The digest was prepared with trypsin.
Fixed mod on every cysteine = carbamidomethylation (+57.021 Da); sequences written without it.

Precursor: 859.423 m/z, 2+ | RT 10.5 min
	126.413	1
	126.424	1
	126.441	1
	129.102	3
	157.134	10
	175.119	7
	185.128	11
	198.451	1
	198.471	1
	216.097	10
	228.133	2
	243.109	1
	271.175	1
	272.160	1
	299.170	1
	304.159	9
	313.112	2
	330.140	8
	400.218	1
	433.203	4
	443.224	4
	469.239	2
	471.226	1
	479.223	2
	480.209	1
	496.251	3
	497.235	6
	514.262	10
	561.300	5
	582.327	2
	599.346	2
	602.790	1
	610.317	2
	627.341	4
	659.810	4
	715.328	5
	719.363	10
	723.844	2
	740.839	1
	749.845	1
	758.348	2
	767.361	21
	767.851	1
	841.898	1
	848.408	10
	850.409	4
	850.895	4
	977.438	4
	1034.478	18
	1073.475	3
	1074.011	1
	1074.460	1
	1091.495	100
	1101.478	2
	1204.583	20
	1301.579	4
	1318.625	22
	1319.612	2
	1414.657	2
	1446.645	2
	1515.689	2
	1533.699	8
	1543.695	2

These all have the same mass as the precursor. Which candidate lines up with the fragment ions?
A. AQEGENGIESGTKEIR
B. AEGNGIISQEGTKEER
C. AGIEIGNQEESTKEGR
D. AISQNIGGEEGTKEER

D.

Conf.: near certain, 99%
Ions assigned:
a2+: 157.13
y1+: 175.12
b2+: 185.13
int SQ: 216.10
int NI: 228.13
int QN: 243.11
b3+: 272.16
y2+: 304.16
int SQN: 330.14
b4+: 400.22
y3+: 433.20
int ISQN: 443.22
b5-H2O+: 496.25
b5-NH3+: 497.24
b5+: 514.26
y4+: 561.30
a6+: 599.35
y11++: 602.79
b6-NH3+: 610.32
b6+: 627.34
y12++: 659.81
y13-NH3++: 715.33
y6+: 719.36
y13++: 723.84
y14-H2O++: 758.35
y14++: 767.36
y7+: 848.41
precursor-H2O++: 850.41
precursor-NH3++: 850.90
y8+: 977.44
y9+: 1034.48
y10-H2O+: 1073.48
y10-NH3+: 1074.46
y10+: 1091.50
y11+: 1204.58
y12-NH3+: 1301.58
y12+: 1318.63
b14+: 1414.66
y14-H2O+: 1515.69
y14+: 1533.70
b15+: 1543.70